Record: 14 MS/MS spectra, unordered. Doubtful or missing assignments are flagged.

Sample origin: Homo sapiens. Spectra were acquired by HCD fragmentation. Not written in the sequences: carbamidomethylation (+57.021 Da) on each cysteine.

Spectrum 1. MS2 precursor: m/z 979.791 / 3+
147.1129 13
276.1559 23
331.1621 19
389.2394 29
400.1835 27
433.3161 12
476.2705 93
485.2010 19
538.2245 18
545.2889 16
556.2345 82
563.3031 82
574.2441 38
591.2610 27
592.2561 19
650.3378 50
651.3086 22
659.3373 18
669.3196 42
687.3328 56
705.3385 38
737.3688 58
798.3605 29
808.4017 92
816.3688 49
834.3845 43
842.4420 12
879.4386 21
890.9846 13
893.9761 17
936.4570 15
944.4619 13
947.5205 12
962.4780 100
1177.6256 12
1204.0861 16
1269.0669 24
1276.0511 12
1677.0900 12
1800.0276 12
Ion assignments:
y1 147.1129
y2 276.1559
y3 389.2394
y4 476.2705
y5 563.3031
y6 650.3378
y7 737.3688
y8 808.4017
y9 879.4386
y5-H2O 545.2889
y10-H2O 962.4780
int TAAS 331.1621
Matches:
#1 KEKLCYVALDFENEM(ox)ATAASSSSLEK (90%)

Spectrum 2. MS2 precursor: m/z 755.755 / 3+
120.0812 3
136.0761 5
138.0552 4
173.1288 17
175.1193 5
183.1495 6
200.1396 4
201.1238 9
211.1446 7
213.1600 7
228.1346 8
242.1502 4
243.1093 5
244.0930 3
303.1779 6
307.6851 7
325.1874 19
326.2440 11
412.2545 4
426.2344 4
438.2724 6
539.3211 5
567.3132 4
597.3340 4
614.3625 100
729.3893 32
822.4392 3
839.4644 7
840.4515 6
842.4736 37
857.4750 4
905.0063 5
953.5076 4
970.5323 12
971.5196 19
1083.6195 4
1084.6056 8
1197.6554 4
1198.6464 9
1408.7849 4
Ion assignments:
y1 175.1193
y2 303.1779
y5 614.3625
y5^2 307.6851
y6 729.3893
y7 842.4736
y8 971.5196
y9 1084.6056
y10 1198.6464
y12 1408.7849
b2 201.1238
b8 857.4750
y5-NH3 597.3340
y8-H2O 953.5076
b8-H2O 839.4644
b8-NH3 840.4515
a2 173.1288
int PL-CO 183.1495
int LN-CO 200.1396
int PL 211.1446
int LN 228.1346
int IQ 242.1502
int NQ 243.1093
int PLN 325.1874
int TPLN 426.2344
int PLNL 438.2724
int PLNLQ(deam) 567.3132
Matches:
#1 TVNQSLLTPLNLQ(deam)IDPTIQR (65%)
#2 TVNQSLLTPLN(deam)LQIDPTIQR (30%)
Positional isomers that this scan does not fully resolve.

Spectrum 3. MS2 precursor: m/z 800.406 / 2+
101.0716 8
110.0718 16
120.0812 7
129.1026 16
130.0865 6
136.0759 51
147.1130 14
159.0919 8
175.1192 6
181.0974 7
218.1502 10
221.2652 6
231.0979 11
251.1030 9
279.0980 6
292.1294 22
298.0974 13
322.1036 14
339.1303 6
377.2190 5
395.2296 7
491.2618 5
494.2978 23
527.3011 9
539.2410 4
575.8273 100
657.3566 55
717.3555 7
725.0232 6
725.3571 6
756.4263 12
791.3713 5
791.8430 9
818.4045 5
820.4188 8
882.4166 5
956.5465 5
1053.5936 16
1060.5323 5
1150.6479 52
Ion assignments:
y1 147.1130
y2 218.1502
y7 657.3566
y8 756.4263
y10 956.5465
y11 1053.5936
y11^2 527.3011
y12 1150.6479
y12^2 575.8273
b2 322.1036
y1-H2O 129.1026
y1-NH3 130.0865
int YQ 292.1294
int PPTV 395.2296
int PPTVV 494.2978
Q immonium 101.0716
Y immonium 136.0759
Matches:
#1 (carb)-N(deam)YQPPTVVPGGDLAK (98%)
Likely interfering peptide: HCQLLETPESWAK, 2+, precursor 799.89. Ions: b2 298.0974, y4 491.2618, b4 539.2410, y6 717.3555, y7 818.4045, b7 882.4166, y9 1060.5323

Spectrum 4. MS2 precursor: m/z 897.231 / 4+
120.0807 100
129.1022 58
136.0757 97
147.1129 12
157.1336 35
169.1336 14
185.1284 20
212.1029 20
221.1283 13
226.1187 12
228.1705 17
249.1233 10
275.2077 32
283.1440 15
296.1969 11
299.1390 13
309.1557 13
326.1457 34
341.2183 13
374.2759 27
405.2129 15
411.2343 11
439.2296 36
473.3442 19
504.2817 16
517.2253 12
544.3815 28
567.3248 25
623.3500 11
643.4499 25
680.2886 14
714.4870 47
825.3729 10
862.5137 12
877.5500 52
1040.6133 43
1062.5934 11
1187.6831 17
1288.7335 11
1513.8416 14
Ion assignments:
y1 147.1129
y2 275.2077
y3 374.2759
y4 473.3442
y5 544.3815
y6 643.4499
y7 714.4870
y8 877.5500
y9 1040.6133
y10 1187.6831
y11 1288.7335
y13 1513.8416
b2 185.1284
b6 623.3500
y1-H2O 129.1022
a2 157.1336
int PN 212.1029
int TF-CO 221.1283
int PQ 226.1187
int VK 228.1705
int TF 249.1233
int PVV 296.1969
int PNN 326.1457
int AVAV 341.2183
int YAVA 405.2129
int PNNL 439.2296
int PNNLK 567.3248
F immonium 120.0807
Y immonium 136.0757
Matches:
#1 LAPNNLKPVVAEFYGSKEDPQTFYYAVAVVKK (90%)

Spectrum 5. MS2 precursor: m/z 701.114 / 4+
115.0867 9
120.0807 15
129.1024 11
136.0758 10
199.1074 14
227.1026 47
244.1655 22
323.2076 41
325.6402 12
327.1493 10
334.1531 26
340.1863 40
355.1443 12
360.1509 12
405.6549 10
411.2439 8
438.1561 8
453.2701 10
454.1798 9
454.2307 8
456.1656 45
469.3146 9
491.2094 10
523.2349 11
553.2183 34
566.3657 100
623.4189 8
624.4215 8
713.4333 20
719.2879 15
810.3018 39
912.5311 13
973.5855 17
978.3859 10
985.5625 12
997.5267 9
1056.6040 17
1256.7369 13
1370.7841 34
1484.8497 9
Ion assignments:
y2 244.1655
y4 469.3146
y5 566.3657
y6 713.4333
y8 973.5855
y11 1256.7369
y13 1370.7841
y1-H2O 129.1024
int PPK 323.2076
int PEL 340.1863
int PCP 355.1443
int PELL 453.2701
F immonium 120.0807
Matches:
#1 (carb)-PPCPRCPAPELLGGPSVFLFPPKPK (90%)

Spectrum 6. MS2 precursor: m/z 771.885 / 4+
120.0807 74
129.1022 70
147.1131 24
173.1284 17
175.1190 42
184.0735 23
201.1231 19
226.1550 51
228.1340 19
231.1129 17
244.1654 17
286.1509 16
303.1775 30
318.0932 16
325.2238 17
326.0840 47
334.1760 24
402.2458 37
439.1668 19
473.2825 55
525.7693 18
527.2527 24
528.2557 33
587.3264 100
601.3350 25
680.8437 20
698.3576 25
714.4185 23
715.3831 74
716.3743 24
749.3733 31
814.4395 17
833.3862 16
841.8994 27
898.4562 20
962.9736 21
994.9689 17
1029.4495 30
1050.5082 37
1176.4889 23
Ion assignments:
y1 175.1190
y2 303.1775
y3 402.2458
y4 473.2825
y5 587.3264
y6 715.3831
y12^2 680.8437
y13^2 749.3733
y16^2 898.4562
b9 1029.4495
y2-NH3 286.1509
y6-NH3 698.3576
a2 231.1129
int PK 226.1550
int LN 228.1340
int SDD 318.0932
int PKV 325.2238
int PKVEF 601.3350
int PKVEFL 714.4185
F immonium 120.0807
Matches:
#1 (pyro)-QFSDDPKVEFLLNAHSSKDEVQNAVQR (90%)

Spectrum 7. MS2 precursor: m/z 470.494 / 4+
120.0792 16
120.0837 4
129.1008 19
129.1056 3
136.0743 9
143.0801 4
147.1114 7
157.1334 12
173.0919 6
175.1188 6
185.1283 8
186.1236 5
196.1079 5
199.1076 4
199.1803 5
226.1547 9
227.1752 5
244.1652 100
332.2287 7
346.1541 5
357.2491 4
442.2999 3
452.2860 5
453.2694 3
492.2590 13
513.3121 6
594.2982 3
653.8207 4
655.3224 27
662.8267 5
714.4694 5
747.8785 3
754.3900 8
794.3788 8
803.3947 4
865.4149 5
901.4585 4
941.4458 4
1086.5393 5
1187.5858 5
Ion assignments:
y1 147.1114
y3 332.2287
y4 492.2590
y5 655.3224
y6 754.3900
y7 901.4585
y9 1086.5393
y10 1187.5858
y10^2 594.2982
y11^2 662.8267
y13^2 747.8785
b2 185.1283
y1-H2O 129.1008
y11-H2O^2 653.8207
y14-H2O^2 803.3947
a2 157.1334
int AA 143.0801
int GK 186.1236
int CGK 346.1541
F immonium 120.0792
Y immonium 136.0743
Matches:
#1 IAAEGIHTGQFVYCGKK (99%)

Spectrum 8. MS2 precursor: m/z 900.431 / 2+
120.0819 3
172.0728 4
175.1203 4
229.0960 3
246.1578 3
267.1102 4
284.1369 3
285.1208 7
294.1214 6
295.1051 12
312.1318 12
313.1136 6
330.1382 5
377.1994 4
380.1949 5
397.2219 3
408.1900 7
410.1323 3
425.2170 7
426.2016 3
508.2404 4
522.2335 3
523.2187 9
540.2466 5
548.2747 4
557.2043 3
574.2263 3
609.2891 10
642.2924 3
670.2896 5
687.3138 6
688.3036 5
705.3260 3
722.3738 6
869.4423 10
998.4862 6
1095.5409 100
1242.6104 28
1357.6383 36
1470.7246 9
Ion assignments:
y1 175.1203
y2 246.1578
y3 377.1994
y4 508.2404
y5 609.2891
y6 722.3738
y7 869.4423
y8 998.4862
y9 1095.5409
y9^2 548.2747
y10 1242.6104
y11 1357.6383
y12 1470.7246
b2 172.0728
b3 229.0960
b7 705.3260
b4-H2O 312.1318
b4-NH3 313.1136
b5-H2O 425.2170
b5-NH3 426.2016
b6-H2O 540.2466
b7-H2O 687.3138
b7-NH3 688.3036
F immonium 120.0819
Matches:
#1 GNGTIDFPEFLTMMAR (99%)

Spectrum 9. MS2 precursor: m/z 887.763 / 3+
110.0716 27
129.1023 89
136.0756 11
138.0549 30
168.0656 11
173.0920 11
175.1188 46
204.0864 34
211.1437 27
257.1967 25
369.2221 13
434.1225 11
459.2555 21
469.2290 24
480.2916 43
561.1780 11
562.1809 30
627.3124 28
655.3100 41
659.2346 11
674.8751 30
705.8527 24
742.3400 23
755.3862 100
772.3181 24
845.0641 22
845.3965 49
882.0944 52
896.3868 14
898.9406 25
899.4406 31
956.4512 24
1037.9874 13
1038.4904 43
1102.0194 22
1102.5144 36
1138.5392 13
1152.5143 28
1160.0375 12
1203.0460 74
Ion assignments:
y1 175.1188
y11^2 705.8527
y12^2 755.3862
y15^2 898.9406
y16^2 956.4512
y17^2 1037.9874
y18^2 1102.0194
y20^2 1203.0460
y21^3 845.0641
b2 257.1967
b2^2 129.1023
b4 459.2555
b10 1152.5143
precursor-NH3^3 882.0944
int TA 173.0920
Y immonium 136.0756
y21^3 iso1 845.3965
y15^2 iso1 899.4406
y18^2 iso1 1102.5144
Matches:
#1 KKSDQYDTADVPTYEEVTPYRR (90%)

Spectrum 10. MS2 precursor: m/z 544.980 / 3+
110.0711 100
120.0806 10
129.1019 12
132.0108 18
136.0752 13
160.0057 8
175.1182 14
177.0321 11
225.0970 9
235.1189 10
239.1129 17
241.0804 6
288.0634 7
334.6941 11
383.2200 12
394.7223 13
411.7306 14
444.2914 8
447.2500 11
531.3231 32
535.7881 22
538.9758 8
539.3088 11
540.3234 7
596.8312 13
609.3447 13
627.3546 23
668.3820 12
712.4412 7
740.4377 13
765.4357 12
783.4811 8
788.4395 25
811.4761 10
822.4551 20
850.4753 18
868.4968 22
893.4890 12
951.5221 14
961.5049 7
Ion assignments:
y1 175.1182
y4 444.2914
y5 531.3231
y6 668.3820
y6^2 334.6941
y7 765.4357
y7^2 383.2200
y8 822.4551
y8^2 411.7306
y9 893.4890
y9^2 447.2500
b6 540.3234
b7 627.3546
b8 740.4377
b9 811.4761
b10 868.4968
b7-H2O 609.3447
a8 712.4412
a9 783.4811
precursor-H2O^3 538.9758
precursor-NH3^3 539.3088
int HS 225.0970
int PH 235.1189
H immonium 110.0711
Matches:
#1 RAGLAASLAGPHSIVGR (99%)

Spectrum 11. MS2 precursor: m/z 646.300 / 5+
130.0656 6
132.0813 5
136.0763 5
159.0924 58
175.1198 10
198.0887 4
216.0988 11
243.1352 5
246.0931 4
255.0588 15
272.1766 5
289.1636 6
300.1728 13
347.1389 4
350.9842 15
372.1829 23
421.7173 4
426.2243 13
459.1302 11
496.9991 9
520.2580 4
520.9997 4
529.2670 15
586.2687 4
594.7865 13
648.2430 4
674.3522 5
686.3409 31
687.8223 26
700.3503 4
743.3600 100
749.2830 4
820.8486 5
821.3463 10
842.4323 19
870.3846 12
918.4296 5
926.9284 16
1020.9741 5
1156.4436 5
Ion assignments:
y1 175.1198
y2 289.1636
y3 426.2243
y5 686.3409
y6 743.3600
y6^2 372.1829
y7 842.4323
y7^2 421.7173
y9^2 529.2670
y10^2 594.7865
y11^2 687.8223
b5 648.2430
b6 749.2830
b13^2 820.8486
b14^2 870.3846
b15^2 926.9284
y9-H2O^2 520.2580
y10-NH3^2 586.2687
int NT-H2O 198.0887
int NT 216.0988
int MN 246.0931
int LW-CO 272.1766
int LW 300.1728
int MNT 347.1389
Y immonium 136.0763
W immonium 159.0924
b13^2 iso1 821.3463
Matches:
#1 DEHEHTYQDKEEVVLWMNTVGPYHNR isolated at M+1 (90%)

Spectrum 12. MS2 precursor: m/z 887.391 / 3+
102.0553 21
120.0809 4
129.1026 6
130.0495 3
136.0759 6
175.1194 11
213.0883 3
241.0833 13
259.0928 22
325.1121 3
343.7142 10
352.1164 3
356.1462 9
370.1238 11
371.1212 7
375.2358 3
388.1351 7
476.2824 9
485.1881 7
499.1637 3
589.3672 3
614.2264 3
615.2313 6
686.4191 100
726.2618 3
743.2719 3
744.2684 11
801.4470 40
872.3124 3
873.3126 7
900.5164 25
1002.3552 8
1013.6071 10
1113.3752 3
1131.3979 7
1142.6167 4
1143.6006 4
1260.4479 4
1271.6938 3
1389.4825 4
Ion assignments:
y1 175.1194
y3 375.2358
y4 476.2824
y5 589.3672
y6 686.4191
y6^2 343.7142
y7 801.4470
y8 900.5164
y9 1013.6071
y11 1271.6938
b6 615.2313
b7 744.2684
b8 873.3126
b9 1002.3552
b10 1131.3979
b11 1260.4479
b12 1389.4825
b4-H2O 371.1212
b7-H2O 726.2618
a1 102.0553
int DP 213.0883
int EE-H2O 241.0833
int EE 259.0928
int PEE 356.1462
int EEE-H2O 370.1238
int EEE 388.1351
int PEEE 485.1881
int PEEEEE 743.2719
Matches:
#1 ESGDPEEEEEEEEELVDPLTTVR (99%)

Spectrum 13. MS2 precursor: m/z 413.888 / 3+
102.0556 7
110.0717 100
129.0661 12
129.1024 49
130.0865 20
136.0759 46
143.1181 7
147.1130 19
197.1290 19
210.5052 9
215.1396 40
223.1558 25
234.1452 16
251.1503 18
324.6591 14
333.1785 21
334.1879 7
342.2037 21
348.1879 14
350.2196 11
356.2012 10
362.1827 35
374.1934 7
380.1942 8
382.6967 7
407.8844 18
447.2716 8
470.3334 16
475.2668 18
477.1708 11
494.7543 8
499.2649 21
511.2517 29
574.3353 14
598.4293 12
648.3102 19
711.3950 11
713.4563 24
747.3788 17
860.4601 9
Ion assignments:
y1 147.1130
y2 234.1452
y3 348.1879
y4 511.2517
y5 648.3102
y5^2 324.6591
y6 747.3788
y6^2 374.1934
y7 860.4601
y8^2 499.2649
y8^3 333.1785
b3 380.1942
y1-H2O 129.1024
y1-NH3 130.0865
b3-H2O 362.1827
b4-H2O 475.2668
b5-H2O 574.3353
b6-H2O 711.3950
b6-H2O^2 356.2012
b8-H2O^2 494.7543
a1 102.0556
a2 215.1396
precursor-H2O^3 407.8844
int IH-CO 223.1558
int IH 251.1503
int HIV 350.2196
H immonium 110.0717
Y immonium 136.0759
Matches:
#1 EIHIVHYNSK (99%)

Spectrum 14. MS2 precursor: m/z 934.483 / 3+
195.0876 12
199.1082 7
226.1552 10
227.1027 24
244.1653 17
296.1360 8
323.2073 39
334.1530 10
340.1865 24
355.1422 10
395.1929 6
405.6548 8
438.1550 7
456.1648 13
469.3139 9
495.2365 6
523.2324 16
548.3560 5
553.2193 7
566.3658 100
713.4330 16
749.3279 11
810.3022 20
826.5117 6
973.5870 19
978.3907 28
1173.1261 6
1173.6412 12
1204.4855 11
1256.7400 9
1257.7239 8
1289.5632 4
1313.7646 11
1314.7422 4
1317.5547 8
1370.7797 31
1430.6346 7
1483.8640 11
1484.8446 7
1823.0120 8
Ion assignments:
y2 244.1653
y4 469.3139
y5 566.3658
y6 713.4330
y7 826.5117
y8 973.5870
y11 1256.7400
y12 1313.7646
y13 1370.7797
y14 1483.8640
y2-H2O 226.1552
int PE-CO 199.1082
int PE 227.1027
int PPK 323.2073
int PEL 340.1865
int PCP 355.1422
int PAPE 395.1929
Matches:
#1 (carb)-PPCPRCPAPELLGGPSVFLFPPKPK (90%)